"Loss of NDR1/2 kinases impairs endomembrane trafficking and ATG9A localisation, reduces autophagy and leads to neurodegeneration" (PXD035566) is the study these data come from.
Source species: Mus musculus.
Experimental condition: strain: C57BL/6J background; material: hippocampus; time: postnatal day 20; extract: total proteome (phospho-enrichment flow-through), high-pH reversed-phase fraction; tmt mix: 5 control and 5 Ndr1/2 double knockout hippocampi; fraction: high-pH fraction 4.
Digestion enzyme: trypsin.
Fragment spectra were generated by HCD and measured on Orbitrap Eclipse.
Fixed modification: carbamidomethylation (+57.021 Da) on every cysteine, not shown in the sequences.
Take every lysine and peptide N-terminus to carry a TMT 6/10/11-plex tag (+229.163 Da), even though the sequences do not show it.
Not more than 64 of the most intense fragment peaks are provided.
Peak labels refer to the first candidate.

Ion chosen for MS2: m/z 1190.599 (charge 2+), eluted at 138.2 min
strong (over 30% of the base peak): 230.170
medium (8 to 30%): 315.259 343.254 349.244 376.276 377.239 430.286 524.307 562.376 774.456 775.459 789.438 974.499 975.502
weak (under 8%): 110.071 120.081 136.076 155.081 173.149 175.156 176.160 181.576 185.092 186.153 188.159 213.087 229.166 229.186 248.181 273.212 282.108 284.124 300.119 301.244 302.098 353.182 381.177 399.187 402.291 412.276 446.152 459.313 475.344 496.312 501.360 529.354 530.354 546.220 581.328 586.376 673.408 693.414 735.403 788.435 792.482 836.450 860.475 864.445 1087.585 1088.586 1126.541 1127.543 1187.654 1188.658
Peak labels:
ion	m/z
y1 +K	376.28
b1 +F	377.24
b2 +F	524.31
b3 +G	581.33
b5 +PG	735.40
b6 +E	864.45
b8 +FD	1126.54
y2-CH4SO	459.31
y3-CH4SO	530.35
y4-CH4SO	693.41
y5-CH4SO	792.48
a1	349.24
a2	496.31
a6	836.45
immonium F	120.08
immonium Y	136.08
cleaved tag	230.17
b8 isotope	1127.54
Match: FFGPGEFDPSVDVYAM[+15.9949]K
Conf.: 90%
Monoisotopic mass: 2379.1863 Da | Backbone bonds with an ion: 7 of 16 | Organism: Mus musculus | Order not shown by the fragments: P4-G5, F7-D8, P9-M16